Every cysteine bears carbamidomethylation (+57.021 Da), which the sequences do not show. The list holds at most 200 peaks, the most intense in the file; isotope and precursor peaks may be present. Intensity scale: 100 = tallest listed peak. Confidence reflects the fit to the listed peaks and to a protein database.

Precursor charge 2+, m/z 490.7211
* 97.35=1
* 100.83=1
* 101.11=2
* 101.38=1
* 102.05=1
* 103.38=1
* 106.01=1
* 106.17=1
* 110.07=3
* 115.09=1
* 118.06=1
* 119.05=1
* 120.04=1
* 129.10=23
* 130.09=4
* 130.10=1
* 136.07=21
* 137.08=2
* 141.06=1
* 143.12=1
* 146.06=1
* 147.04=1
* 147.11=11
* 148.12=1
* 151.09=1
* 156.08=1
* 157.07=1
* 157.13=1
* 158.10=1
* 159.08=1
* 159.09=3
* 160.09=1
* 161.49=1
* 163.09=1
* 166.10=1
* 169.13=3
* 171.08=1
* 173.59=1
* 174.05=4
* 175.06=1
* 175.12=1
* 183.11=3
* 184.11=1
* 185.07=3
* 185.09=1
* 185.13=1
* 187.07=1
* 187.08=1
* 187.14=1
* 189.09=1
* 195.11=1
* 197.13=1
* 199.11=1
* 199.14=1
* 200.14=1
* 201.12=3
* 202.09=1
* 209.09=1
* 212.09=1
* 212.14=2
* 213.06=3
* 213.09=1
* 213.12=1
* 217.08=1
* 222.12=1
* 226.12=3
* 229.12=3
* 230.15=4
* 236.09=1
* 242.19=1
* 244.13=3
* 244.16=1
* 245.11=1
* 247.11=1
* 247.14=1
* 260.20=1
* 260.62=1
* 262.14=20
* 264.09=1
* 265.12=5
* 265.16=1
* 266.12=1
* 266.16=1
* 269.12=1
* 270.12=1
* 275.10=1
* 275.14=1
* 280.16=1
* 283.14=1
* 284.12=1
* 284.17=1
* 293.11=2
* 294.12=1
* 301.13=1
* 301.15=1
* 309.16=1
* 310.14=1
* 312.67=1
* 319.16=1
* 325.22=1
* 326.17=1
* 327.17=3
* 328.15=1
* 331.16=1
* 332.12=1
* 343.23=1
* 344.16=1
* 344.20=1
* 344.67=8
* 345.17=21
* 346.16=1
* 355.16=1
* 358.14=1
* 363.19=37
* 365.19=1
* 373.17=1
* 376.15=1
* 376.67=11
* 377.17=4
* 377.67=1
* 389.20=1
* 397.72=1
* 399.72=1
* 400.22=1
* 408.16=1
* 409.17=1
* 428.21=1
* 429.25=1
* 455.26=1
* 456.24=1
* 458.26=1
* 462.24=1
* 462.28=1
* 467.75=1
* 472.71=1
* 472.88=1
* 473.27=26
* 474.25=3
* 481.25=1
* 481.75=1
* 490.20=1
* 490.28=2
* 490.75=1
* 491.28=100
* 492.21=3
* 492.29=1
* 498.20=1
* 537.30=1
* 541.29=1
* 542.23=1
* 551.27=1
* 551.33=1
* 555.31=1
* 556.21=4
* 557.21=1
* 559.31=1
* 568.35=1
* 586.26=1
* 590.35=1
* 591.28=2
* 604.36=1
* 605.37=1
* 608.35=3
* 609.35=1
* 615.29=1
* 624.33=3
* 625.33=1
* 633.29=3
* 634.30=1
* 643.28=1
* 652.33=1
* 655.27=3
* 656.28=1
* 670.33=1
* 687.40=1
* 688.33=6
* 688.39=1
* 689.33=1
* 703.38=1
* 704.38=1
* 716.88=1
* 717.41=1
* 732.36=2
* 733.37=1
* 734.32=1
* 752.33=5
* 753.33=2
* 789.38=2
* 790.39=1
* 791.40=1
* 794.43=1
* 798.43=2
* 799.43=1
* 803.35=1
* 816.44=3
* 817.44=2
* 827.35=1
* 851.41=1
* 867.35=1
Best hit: LDPVM[+15.9949]M[+15.9949]DK
Probability correct: 0.99
PTMs: oxidation on M5 and oxidation on M6; Chemical formula: C40H69N9O15S2; Mass error: -8.0 ppm; Protein: DNA topoisomerase (ATP-hydrolyzing) (Fjoh_2473, A5FH12); Organism: Flavobacterium johnsoniae; Neutral mass: 979.428 Da
Peaks accounted for:
  101.11 imm(K)
  129.10 y1-H2O
  130.09 y1-NH3
  130.10 y1-H2O 13C
  147.11 y1
  148.12 y1 13C
  201.12 a2
  229.12 b2
  244.13 y2-H2O
  245.11 y2-NH3
  262.14 y2
  326.17 b3
  344.16 int. PVM[+15.9949]
  344.67 y6-CH4SO++
  345.17 y3-CH4SO
  376.67 y6++
  377.17 y6++ 13C
  377.67 y6++ 13C2
  409.17 y3
  492.21 y4-CH4SO
  556.21 y4
  557.21 y4 13C
  591.28 y5-CH4SO
  655.27 y5
  656.28 y5 13C
  688.33 y6-CH4SO
  689.33 y6-CH4SO 13C
  734.32 y6-H2O
  752.33 y6
  753.33 y6 13C
  803.35 y7-CH4SO
  867.35 y7

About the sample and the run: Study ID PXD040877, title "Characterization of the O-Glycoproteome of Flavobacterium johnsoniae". Species sampled: Flavobacterium johnsoniae UW101. Conditions of this sample: strain: UW101; material: soluble fraction; extract: SDS-PAGE gel bands, trypsin digest. Proteolytic enzyme: trypsin. The experiment used Orbitrap Fusion Lumos as its mass spectrometer.